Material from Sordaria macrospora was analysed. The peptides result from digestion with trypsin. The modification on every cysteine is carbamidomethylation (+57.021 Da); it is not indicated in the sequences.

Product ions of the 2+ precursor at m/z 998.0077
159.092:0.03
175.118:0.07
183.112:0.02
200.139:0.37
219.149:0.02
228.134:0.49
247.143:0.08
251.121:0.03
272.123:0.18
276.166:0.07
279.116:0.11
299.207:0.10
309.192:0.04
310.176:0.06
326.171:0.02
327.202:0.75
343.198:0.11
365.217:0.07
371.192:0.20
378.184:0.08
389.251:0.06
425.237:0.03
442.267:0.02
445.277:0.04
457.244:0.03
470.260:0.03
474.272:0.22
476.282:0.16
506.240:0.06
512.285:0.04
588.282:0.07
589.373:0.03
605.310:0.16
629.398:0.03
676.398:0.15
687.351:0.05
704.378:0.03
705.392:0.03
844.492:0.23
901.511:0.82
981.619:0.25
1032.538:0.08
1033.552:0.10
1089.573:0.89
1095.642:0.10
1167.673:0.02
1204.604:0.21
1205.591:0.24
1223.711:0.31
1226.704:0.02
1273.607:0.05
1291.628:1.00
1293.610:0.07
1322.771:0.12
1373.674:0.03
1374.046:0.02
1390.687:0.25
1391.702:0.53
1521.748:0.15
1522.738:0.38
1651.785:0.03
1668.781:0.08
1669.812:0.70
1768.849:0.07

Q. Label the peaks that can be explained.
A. 175.12: y(1) +R | 276.17: y(2) +T | 389.25: y(3) +L | 476.28: y(4) +S | 589.37: y(5) +L | 676.40: y(6) +S | 844.49: y(8) +PA | 901.51: y(9) +G | 1032.54: y(10) +M | 1089.57: y(11) +G | 1204.60: y(12) +D | 1291.63: y(13) +S | 1390.69: y(14) +V | 1521.75: y(15) +M | 228.13: b(2) +NL | 327.20: b(3) +V | 474.27: b(4) +F | 605.31: b(5) +M | 704.38: b(6) +V | 1273.61: y(13)-H2O | 1373.67: y(14)-NH3 | 1651.79: y(16)-NH3 | 309.19: b(3)-H2O | 310.18: b(3)-NH3 | 457.24: b(4)-NH3 | 588.28: b(5)-NH3 | 687.35: b(6)-NH3 | 200.14: a(2) | 299.21: a(3) | 219.15: int(VF-CO) | 247.14: int(VF) | 251.12: int(FM-CO) | 279.12: int(FM) | 378.18: int(VFM)

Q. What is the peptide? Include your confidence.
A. NLVFMVSDGMGPASLSLTR - 0.99

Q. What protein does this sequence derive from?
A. Alkaline phosphatase (SMACR_01952, A0A8S8ZLL2), residues 95 to 113.

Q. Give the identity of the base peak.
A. Assignment for m/z 1291.628: y(13), i.e. the last 13 residues (SDGMGPASLSLTR), charge 1+.

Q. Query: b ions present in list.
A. b2, b3, b4, b5 and b6.

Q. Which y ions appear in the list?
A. y1, y2, y3, y4, y5, y6, y8, y9, y10, y11, y12, y13, y14 and y15.